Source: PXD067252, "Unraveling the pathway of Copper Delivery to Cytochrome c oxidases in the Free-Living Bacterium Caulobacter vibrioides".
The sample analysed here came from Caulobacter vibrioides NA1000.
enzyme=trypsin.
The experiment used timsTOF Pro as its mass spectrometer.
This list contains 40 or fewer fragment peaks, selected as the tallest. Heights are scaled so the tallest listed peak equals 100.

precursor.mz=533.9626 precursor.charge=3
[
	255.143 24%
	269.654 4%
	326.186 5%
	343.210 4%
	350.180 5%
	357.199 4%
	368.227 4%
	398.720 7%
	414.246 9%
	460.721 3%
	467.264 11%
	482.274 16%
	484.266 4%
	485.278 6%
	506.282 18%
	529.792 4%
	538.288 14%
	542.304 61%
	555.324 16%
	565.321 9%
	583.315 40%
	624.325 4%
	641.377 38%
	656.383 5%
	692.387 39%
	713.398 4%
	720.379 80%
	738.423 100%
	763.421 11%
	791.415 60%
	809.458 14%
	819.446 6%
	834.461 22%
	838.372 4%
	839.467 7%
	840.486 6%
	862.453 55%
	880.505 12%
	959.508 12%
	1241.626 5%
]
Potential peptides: {"RPVETHAAPVGAAAPR": "confident"}
Modifications: none; Precursor error: +1.2 ppm; Source protein: LytTr DNA-binding domain protein (CCNA_00333, A0A0H3C5M7); Protein's organism: Caulobacter vibrioides; Observed mass: 1598.866 Da
Marked peaks:
y3 343.210
y4 414.246
y5 485.278
y6 542.304
y7 641.377
y8 738.423
y9 809.458
y10 880.505
y13^2 624.325
b4 482.274
b5 583.315
b6 720.379
b7 791.415
b8 862.453
b9 959.508
b10^2 529.792
b15^2 713.398
y2-17 255.143
y3-17 326.186
a5 555.324
a6 692.387
a7 763.421
a8 834.461
internal PVGAAA 467.264